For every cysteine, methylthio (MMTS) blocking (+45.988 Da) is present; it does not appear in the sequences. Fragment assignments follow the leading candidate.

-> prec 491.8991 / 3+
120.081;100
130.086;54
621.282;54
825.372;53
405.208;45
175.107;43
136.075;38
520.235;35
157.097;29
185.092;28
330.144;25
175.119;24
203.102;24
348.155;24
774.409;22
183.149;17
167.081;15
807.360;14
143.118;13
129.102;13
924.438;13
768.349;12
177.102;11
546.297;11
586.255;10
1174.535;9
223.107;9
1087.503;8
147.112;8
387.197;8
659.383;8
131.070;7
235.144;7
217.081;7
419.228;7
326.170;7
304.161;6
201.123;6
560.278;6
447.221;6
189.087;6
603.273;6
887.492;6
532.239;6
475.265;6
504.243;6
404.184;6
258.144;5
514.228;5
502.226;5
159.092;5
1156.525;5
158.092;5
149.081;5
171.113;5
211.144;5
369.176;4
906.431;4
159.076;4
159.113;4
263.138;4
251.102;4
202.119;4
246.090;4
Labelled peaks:
- y1, 175.12
- y2, 304.16
- y3, 405.21
- y4, 520.24
- y5, 621.28
- y6, 768.35
- y7, 825.37
- y8, 924.44
- y9, 1087.50
- y10, 1174.54
- b2, 203.10
- y1-NH3, 158.09
- y3-H2O, 387.20
- y4-H2O, 502.23
- y5-H2O, 603.27
- y7-H2O, 807.36
- y7-H2O^2+, 404.18
- y8-H2O, 906.43
- y10-H2O, 1156.53
- b2-H2O, 185.09
- b4-H2O, 369.18
- b5-H2O, 532.24
- a2, 175.11
- int. VG-CO, 129.10
- int. VG, 157.10
- int. TD-CO, 189.09
- int. TD, 217.08
- int. SY-CO, 223.11
- int. YV-CO, 235.14
- int. SY, 251.10
- int. YV, 263.14
- int. PSY-H2O, 330.14
- int. PSY, 348.16
- int. PSYV, 447.22
- int. PSYVG, 504.24
- F immonium, 120.08
- Y immonium, 136.08
Interpretation: TTPSYVGFTDTER
How sure: confident, 99%
Other candidates: nothing close
Mods: none
Molecular formula: C64H96N16O24
Intensity explained: 73%
Taxon: Marchantia polymorpha

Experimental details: Taxonomy: Marchantia polymorpha. Digestion was done with trypsin. Run on Orbitrap Exploris 480, fragmented with HCD.